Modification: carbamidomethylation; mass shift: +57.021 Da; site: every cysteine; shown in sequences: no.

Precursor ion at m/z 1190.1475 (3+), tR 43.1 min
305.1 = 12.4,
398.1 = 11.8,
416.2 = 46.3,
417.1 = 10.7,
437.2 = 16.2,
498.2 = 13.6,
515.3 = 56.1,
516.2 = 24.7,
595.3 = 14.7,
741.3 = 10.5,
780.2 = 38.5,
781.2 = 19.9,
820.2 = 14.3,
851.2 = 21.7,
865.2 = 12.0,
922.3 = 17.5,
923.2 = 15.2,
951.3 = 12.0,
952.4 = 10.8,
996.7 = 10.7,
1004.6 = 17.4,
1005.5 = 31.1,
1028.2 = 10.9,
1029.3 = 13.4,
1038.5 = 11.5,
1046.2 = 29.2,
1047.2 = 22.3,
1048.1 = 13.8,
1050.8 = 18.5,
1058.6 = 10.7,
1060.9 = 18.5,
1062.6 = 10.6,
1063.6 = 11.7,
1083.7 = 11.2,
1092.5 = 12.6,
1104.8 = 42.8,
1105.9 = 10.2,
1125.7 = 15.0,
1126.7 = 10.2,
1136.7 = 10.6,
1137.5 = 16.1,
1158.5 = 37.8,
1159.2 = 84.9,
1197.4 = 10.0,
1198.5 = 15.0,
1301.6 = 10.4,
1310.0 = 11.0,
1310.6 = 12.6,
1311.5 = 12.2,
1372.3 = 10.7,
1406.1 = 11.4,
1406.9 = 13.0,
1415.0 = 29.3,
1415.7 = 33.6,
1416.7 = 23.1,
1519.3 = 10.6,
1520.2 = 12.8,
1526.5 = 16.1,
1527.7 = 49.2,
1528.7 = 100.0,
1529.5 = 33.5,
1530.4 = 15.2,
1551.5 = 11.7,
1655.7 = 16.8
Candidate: DDGQVPEPISCSCDPQGSISNQCDAAGQCQCK
Posterior probability: 0.90
Chemical formula: C137H218N44O58S5 | Theoretical neutral mass: 3567.4065 Da | Bond coverage: 12 of 31 | Residues the ladder does not order: D1-Q4, P6-E7, P8-I9, S12-C13, D14-I19, S20-Q22, C23-D24, G27-K32
Fragment ions: 398.1 [b4-H2O]; 416.2 [b4]; 515.3 [b5]; 516.2 [b5 isotope]; 595.3 [y4 or b6-NH3]; 741.3 [b7]; 780.2 [y6]; 781.2 [y6 isotope]; 820.2 [b8-H2O or y14(2+)]; 851.2 [y7]; 922.3 [y8]; 951.3 [b9]; 1038.5 [b10]; 1062.6 [y19(2+)]; 1197.4 [y10]; 1198.5 [b11]; 1526.5 [y13]; 1527.7 [y27(2+)]

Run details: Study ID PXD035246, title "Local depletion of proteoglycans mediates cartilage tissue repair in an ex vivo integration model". The sample analysed here came from Sus scrofa domesticus. Cleavage enzyme: trypsin. Fragmentation was carried out by HCD, with Orbitrap Fusion Lumos as the instrument. Expect fragment mass errors of up to 0.5 m/z.